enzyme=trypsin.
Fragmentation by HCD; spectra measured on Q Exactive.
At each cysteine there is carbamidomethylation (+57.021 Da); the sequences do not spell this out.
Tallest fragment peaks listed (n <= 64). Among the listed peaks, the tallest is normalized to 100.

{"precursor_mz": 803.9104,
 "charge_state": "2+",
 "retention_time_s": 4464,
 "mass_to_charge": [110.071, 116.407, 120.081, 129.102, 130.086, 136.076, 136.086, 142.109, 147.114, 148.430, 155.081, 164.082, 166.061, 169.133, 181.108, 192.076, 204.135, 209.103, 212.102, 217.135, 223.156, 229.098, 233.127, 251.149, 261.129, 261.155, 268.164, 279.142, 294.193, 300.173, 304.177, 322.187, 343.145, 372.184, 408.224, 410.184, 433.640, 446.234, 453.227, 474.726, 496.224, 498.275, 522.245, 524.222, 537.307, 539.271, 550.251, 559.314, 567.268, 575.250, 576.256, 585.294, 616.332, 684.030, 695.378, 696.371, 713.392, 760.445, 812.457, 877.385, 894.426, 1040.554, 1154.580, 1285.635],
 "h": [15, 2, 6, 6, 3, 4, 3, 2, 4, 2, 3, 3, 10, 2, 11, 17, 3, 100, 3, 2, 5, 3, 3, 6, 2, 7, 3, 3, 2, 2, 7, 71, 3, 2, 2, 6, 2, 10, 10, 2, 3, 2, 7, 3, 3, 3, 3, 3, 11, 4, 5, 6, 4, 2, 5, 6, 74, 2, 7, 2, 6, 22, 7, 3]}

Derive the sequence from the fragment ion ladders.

The precursor's neutral mass is 1605.806 Da, given m/z 803.9104 and charge 2+.

y-ion ladder, read starting at the C-terminus, from H2O plus a proton (19.018):
y1 147.114: +128.096 = K
y2 204.135: +57.021 = G
y3 261.155: +57.020 = G
y5 446.234: +185.079 = maybe A + N, or G + Q; order not shown
y6 559.314: +113.080 = L/I
y7 616.332: +57.018 = G
y8 713.392: +97.060 = P
y9 812.457: +99.065 = V
y11 1040.554: +228.097 = maybe D + L/I, or E + V, or M + P, or N + N; order not shown
y13 1285.635: +245.081 = maybe M + N; order not shown
Step from the final y ion to the whole peptide (MH+): 321.18 = an unassigned stretch

Beginning at a proton (1.007), read the b ions from the N-terminus:
b2 209.103: +208.096 = maybe A + H; order not shown
b3 322.187: +113.084 = L/I
b4 453.227: +131.040 = M
b5 567.268: +114.041 = N
b? 894.426: +327.158 = an unassigned stretch

So far the sequence reads (208.096 Da)LMN(228.097 Da)VPGL(185.079 Da)GGK, with masses in place of the unread parts. L stands for leucine or isoleucine, which have the same mass.

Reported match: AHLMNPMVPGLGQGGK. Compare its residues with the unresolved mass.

208.096: AH, 208.096 by calculation
228.097: PM, 228.093 by calculation
185.079: GQ, 185.080 by calculation
Whole peptide: calculated 1605.812 Da, measured 1605.806.

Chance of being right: 99%
Ions assigned: 110.071 [immonium H]; 129.102 [y1-H2O]; 130.086 [y1-NH3]; 147.114 [y1]; 155.081 [PG internal]; 181.108 [a2]; 204.135 [y2]; 209.103 [b2]; 212.102 [NP internal]; 223.156 [HL-CO internal]; 229.098 [PM internal]; 251.149 [HL internal]; 261.155 [y3]; 268.164 [PGL internal]; 294.193 [a3]; 304.177 [b3-H2O]; 322.187 [b3]; 343.145 [MNP internal]; 372.184 [y4-NH3]; 446.234 [y5]; 453.227 [b4]; 539.271 [a5]; 559.314 [y6]; 567.268 [b5]; 616.332 [y7]; 696.371 [y8-NH3]; 713.392 [y8]; 812.457 [y9]; 894.426 [b8]; 1040.554 [y11]; 1285.635 [y13]